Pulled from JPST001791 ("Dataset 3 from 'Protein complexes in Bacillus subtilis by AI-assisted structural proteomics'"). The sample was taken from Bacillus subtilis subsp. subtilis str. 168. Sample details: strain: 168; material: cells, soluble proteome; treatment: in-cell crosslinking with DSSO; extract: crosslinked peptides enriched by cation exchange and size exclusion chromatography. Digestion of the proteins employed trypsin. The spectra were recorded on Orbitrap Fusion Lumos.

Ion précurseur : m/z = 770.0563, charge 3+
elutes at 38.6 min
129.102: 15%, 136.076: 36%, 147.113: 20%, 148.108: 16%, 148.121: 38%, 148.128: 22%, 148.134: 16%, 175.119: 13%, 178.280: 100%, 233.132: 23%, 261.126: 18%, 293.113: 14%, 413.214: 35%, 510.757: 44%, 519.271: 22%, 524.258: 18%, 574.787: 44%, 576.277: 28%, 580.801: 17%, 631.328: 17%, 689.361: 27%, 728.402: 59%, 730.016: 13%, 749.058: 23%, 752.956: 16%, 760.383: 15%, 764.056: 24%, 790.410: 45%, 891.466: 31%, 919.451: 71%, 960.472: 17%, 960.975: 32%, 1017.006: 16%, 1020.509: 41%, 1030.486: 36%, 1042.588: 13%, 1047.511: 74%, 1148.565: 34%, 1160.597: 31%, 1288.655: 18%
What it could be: {"M(ox)IKPIEYEQLQETLYHEK": "99%"}
Modifications: oxidation on M1; Calculated mass: 2307.1457 Da; Intensity explained: 74%; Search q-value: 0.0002; Source protein: Uncharacterized zinc protease YmfH (ymfH, O31766); Organism: Bacillus subtilis; Neutral mass: 2307.147 Da
What each peak is:
129.102: 15% (y1-H2O), 136.076: 36% (immonium Y), 147.113: 20% (y1), 148.108: 16% (unassigned), 148.121: 38% (unassigned), 148.128: 22% (unassigned), 148.134: 16% (unassigned), 175.119: 13% (unassigned), 178.280: 100% (unassigned), 233.132: 23% (a2), 261.126: 18% (b2), 293.113: 14% (int. EY), 413.214: 35% (y3), 510.757: 44% (b8++), 519.271: 22% (unassigned), 524.258: 18% (y8++), 574.787: 44% (b9++), 576.277: 28% (y4), 580.801: 17% (y9++), 631.328: 17% (b10++), 689.361: 27% (y5), 728.402: 59% (b6), 730.016: 13% (unassigned), 749.058: 23% (unassigned), 752.956: 16% (unassigned), 760.383: 15% (unassigned), 764.056: 24% (prec-H2O+++), 790.410: 45% (y6), 891.466: 31% (b7), 919.451: 71% (y7), 960.472: 17% (y15++), 960.975: 32% (y15++ M+1), 1017.006: 16% (b16++), 1020.509: 41% (b8), 1030.486: 36% (y8-NH3), 1042.588: 13% (unassigned), 1047.511: 74% (y8), 1148.565: 34% (b9), 1160.597: 31% (y9), 1288.655: 18% (y10)